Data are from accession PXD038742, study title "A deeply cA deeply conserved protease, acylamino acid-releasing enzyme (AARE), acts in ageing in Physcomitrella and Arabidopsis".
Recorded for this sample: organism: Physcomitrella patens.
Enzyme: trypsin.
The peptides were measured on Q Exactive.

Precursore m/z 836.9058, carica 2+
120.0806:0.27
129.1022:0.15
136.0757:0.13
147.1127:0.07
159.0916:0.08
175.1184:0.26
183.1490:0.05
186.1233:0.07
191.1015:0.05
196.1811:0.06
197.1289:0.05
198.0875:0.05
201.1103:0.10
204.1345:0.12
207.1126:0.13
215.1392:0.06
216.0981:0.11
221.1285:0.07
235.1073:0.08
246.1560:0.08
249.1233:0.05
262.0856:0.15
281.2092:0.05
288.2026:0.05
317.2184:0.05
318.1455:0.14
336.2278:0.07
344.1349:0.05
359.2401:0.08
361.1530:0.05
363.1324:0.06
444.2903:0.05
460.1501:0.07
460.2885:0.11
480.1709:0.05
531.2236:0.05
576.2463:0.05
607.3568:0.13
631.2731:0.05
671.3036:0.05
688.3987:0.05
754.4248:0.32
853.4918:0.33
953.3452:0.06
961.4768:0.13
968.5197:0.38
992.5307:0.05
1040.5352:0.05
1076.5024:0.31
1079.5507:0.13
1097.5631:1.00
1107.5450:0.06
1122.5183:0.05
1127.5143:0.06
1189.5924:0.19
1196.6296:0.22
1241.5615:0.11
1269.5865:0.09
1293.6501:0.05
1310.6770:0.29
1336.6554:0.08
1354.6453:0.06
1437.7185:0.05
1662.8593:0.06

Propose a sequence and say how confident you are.
TNM[+15.9949]NVEDVFFTIAR
ID confidence: 99%

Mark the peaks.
[(120.0806, "imm. F"), (175.1184, "y1"), (197.1289, "internal TI-H2O"), (198.0875, "b2-H2O"), (215.1392, "internal TI"), (216.0981, "b2"), (221.1285, "internal FT-CO"), (246.1560, "y2"), (249.1233, "internal FT"), (262.0856, "internal NM[+15.9949]"), (359.2401, "y3"), (361.1530, "internal M[+15.9949]NV"), (363.1324, "b3"), (460.1501, "b4-NH3"), (460.2885, "y4"), (576.2463, "b5"), (607.3568, "y5"), (754.4248, "y6"), (853.4918, "y7"), (968.5197, "y8"), (1079.5507, "y9-H2O"), (1097.5631, "y9"), (1196.6296, "y10"), (1293.6501, "y11-NH3"), (1310.6770, "y11")]

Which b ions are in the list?
b2, b3 and b5.